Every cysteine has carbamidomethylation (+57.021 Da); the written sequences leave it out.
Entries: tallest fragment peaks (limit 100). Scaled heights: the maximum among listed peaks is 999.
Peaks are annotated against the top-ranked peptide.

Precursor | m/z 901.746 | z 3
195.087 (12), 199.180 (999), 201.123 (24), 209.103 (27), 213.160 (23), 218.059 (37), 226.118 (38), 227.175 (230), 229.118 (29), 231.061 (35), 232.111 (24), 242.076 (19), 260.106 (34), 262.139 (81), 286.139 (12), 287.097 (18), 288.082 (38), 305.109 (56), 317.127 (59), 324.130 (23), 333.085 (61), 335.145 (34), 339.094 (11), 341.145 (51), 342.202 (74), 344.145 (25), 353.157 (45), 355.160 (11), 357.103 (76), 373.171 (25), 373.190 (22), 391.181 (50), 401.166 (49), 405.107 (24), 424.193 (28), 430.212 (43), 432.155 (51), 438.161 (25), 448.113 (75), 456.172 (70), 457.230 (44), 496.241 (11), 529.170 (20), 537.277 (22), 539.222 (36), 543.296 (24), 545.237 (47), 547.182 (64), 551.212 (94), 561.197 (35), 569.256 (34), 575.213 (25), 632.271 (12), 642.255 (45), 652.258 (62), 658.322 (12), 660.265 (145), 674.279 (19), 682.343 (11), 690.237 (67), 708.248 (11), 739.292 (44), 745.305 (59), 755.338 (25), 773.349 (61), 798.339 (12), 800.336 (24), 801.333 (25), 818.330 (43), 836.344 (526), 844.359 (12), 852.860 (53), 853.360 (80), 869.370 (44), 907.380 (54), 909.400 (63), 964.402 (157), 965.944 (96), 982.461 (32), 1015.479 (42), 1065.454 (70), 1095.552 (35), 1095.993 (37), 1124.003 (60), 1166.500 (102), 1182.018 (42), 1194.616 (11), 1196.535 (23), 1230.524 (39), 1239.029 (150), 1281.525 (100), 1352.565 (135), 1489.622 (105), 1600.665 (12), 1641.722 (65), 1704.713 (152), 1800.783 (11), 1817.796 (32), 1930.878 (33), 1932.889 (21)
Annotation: a2 = 199.18 | internal IS = 201.12 | internal HA = 209.10 | internal VL = 213.16 | internal GC = 218.06 | internal GAP = 226.12 | b2 = 227.18 | internal ID = 229.12 | internal DD = 231.06 | internal CV-CO = 232.11 | internal CV = 260.11 | y2 = 262.14 | internal PST = 286.14 | internal DDG = 288.08 | internal GCV = 317.13 | internal HAD = 324.13 | internal DGC = 333.09 | internal SQH-H2O = 335.15 | b3 = 342.20 | internal IDD = 344.15 | internal SQH = 353.16 | y3-H2O = 373.17 | internal CVL = 373.19 | y3 = 391.18 | internal IDDG = 401.17 | internal CED = 405.11 | internal SQHA = 424.19 | internal GCVL = 430.21 | internal DGCV = 432.16 | internal DDGC = 448.11 | b4 = 457.23 | b5-H2O = 496.24 | y4 = 551.21 | internal PSTCE = 575.21 | y5 = 652.26 | b6 = 674.28 | internal PSTCED = 690.24 | y6 = 739.29 | b7-H2O = 755.34 | b7 = 773.35 | y15-H2O 2+ = 800.34 | y7-H2O = 818.33 | y7 = 836.34 | y16 2+ = 852.86 | y16 2+ iso1 = 853.36 | y8 = 907.38 | y17 2+ = 909.40 | y9 = 964.40 | y18 2+ = 965.94 | y19 2+ = 1015.48 | y10 = 1065.45 | y21 2+ = 1124.00 | y11 = 1166.50 | y23-NH3 2+ = 1230.52 | y23 2+ = 1239.03 | y12 = 1281.53 | y13 = 1352.57 | y14 = 1489.62 | y15-NH3 = 1600.67 | y16 = 1704.71 | y17-NH3 = 1800.78 | y17 = 1817.80 | y18 = 1930.88
Sequence: LIDDGCVLISQHADTTGAPSTCEDK
Estimated confidence: 99%
Molecular formula: C110H179N31O44S2; Monoisotopic mass: 2702.2164 Da; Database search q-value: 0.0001; Neutral mass: 2702.216 Da; Order not shown by the fragments: G5-C6, S10-Q11, D24-K25

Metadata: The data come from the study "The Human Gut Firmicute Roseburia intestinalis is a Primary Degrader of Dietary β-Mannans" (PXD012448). Material from Roseburia intestinalis L1-82 was analysed. Conditions of this sample: strain: L1-82; genome: PRJNA30005; medium: YCFA with 0.5% glucose; time: mid-exponential phase. Proteins were proteolysed with trypsin. Instrument: Q Exactive, HCD.